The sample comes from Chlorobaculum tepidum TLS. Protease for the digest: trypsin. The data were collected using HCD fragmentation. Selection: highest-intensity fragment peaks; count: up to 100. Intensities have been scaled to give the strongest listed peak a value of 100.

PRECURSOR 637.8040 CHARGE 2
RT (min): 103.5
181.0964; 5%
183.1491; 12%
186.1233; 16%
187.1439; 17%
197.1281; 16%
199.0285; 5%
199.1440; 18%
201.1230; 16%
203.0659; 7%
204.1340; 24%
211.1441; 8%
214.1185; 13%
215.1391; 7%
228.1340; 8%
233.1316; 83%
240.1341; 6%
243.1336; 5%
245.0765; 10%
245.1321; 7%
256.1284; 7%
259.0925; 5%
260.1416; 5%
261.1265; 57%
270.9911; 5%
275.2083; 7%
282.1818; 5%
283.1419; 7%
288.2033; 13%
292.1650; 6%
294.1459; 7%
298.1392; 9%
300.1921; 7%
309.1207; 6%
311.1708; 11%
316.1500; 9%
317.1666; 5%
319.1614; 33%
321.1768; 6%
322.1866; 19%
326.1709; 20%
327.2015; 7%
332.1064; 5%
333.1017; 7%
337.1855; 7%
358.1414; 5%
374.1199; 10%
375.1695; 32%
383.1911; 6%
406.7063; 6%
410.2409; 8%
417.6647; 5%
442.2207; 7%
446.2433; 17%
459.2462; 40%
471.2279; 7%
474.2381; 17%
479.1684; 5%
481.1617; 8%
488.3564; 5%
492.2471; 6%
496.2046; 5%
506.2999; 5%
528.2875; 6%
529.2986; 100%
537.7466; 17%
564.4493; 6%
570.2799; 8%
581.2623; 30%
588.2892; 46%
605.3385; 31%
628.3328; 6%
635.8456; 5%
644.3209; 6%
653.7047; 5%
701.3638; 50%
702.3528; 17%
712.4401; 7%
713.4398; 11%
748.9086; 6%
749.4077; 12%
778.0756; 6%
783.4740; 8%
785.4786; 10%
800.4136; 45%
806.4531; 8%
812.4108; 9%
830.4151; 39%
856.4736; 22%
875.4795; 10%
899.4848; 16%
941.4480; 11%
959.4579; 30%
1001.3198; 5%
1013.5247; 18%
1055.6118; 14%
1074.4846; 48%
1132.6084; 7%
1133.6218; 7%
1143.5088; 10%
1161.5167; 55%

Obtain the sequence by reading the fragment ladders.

The precursor m/z of 637.8040 at charge 2+ translates to a neutral mass of 1273.593 Da.

The y-ion series, read from the C-terminus, with a start of 19.018 (water plus a proton):
y2 322.1866: +303.1688 = a mass that would fit F + R
y3 459.2462: +137.0596 = H
y4 588.2892: +129.0430 = E
y6 830.4151: +242.1259 = a mass that would fit E + L/I, or K + N
y7 959.4579: +129.0428 = E
y8 1074.4846: +115.0267 = D
y9 1161.5167: +87.0321 = S
Subtract the last y ion from the whole peptide (MH+): 113.08 = L/I

Here is the b series, read from the N-terminus and starting from a proton (1.007):
b2 201.1230: +200.1157 = a mass that would fit L/I + S, or T + V
b3 316.1500: +115.0270 = D

From these steps alone: LSDE[242.1259 Da]EH[303.1688 Da]. L stands for leucine or isoleucine, which have the same mass.

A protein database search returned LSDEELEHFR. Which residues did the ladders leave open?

Gap 242.1259 -> EL (242.127)
Gap 303.1688 -> FR (303.170)
Calculated mass 1273.594 Da; observed 1273.593 Da.

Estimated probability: 99%
Peak annotations:
b2 201.1230
b3-H2O 298.1392
b3 316.1500
y2 322.1866
internal SDE 332.1064
internal DEE 374.1199
y6-H2O 2+ 406.7063
y3-NH3 442.2207
y3 459.2462
y7-H2O 2+ 471.2279
y8 2+ 537.7466
y4-H2O 570.2799
y9 2+ 581.2623
y4 588.2892
y6-H2O 812.4108
y6 830.4151
y7-H2O 941.4480
y7 959.4579
y8 1074.4846
y9-H2O 1143.5088
y9 1161.5167